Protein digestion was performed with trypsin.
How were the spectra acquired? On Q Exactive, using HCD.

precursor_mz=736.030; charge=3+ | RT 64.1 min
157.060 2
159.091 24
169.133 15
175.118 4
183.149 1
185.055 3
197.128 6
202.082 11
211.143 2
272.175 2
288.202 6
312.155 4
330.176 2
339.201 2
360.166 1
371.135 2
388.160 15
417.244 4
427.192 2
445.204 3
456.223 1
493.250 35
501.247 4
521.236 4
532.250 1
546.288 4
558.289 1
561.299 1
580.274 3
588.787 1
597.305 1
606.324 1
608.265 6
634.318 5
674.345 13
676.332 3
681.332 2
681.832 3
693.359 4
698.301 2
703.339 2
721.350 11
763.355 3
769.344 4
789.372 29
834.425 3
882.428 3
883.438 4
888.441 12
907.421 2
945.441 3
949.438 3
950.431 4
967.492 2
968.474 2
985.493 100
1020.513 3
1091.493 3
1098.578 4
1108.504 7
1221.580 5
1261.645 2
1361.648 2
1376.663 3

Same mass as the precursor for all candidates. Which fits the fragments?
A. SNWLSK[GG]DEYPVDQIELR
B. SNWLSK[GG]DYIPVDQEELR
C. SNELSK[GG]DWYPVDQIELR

Choose B, SNWLSK[GG]DYIPVDQEELR.

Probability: 0.99
Assignments: 159.091 [imm(W)], 169.133 [PV-CO internal], 175.118 [y1], 183.149 [IP-CO internal], 185.055 [b2-NH3], 197.128 [PV internal], 202.082 [b2], 211.143 [IP internal], 288.202 [y2], 312.155 [PVD internal], 330.176 [SK[GG] internal], 360.166 [a3], 371.135 [b3-NH3], 388.160 [b3], 417.244 [y3], 427.192 [SK[GG]D-H2O internal], 445.204 [SK[GG]D internal], 493.250 [y8^2+], 501.247 [b4], 521.236 [K[GG]DY internal], 546.288 [y4], 558.289 [LSK[GG]D internal], 608.265 [SK[GG]DY internal], 634.318 [K[GG]DYI internal], 674.345 [y5], 698.301 [PVDQEE internal], 789.372 [y6], 888.441 [y7], 945.441 [b7], 967.492 [y8-H2O], 968.474 [y8-NH3], 985.493 [y8], 1098.578 [y9], 1108.504 [b8], 1221.580 [b9], 1261.645 [y10], 1376.663 [y11]